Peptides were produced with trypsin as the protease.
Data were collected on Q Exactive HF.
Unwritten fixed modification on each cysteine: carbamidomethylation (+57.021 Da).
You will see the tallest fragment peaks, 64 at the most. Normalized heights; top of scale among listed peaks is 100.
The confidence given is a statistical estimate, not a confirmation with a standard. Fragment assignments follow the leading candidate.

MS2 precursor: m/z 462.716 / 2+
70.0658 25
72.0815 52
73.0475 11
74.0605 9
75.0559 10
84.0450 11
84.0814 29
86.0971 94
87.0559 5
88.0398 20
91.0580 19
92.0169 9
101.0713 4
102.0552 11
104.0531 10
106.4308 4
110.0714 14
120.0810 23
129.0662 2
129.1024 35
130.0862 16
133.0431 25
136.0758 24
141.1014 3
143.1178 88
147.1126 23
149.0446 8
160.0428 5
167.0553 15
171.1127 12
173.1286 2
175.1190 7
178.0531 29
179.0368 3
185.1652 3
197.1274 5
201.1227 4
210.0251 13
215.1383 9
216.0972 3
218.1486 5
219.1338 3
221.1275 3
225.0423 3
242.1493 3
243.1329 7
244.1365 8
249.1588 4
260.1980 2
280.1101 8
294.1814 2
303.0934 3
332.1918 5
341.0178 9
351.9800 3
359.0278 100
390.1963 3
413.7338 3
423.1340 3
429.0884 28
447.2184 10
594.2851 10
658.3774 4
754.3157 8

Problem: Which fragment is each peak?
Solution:
84.0814 → immonium K-NH3
86.0971 → immonium L/I
87.0559 → immonium N
88.0398 → immonium D
120.0810 → immonium F
129.1024 → y1-H2O
130.0862 → y1-NH3
133.0431 → immonium C(cam)
143.1178 → a2
147.1126 → y1
171.1127 → b2
201.1227 → y2-NH3
218.1486 → y2
332.1918 → y3
423.1340 → internal CFD
447.2184 → y4
594.2851 → y5
754.3157 → y6

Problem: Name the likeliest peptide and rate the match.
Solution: GICFDNAK
Confidence: 99%